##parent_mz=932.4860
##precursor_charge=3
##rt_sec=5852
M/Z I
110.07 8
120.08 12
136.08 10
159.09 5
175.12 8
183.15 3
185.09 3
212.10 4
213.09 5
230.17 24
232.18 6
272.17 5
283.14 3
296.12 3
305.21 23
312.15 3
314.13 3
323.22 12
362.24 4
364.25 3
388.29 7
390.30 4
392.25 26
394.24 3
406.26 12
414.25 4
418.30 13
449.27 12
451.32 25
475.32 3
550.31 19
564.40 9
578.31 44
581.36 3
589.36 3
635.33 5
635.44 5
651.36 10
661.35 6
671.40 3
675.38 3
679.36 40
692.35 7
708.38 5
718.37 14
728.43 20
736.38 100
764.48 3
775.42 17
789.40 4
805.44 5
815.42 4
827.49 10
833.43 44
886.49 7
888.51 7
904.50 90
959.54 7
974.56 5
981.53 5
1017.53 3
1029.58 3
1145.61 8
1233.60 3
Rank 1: [+304.2071]-IGNEGLAADLTDDPDTEEALK[+304.2071] (prob. 0.90)
Theoretical neutral mass: 2794.4369 Da | Bonds covered: 12 of 20 | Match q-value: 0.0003 | Protein match: Striatin-3 (Strn3, Q9ERG2) | Protein positions: 282-302 | Residues whose order the peaks leave open: E4-G5, A8-D9, L10-D12, D13-E17
Fragment ions:
305.21: whole tag
390.30: a1
418.30: b1
451.32: y1
475.32: b2
564.40: y2
589.36: b3
635.44: y3
661.35: y9(2+)
764.48: y4
775.42: b5
888.51: b6
959.54: b7
1145.61: b9

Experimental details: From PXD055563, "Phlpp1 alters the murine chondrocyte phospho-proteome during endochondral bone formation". The biological material was derived from Mus musculus. The enzyme used for digestion was trypsin. The experiment used Orbitrap Fusion Lumos as its mass spectrometer.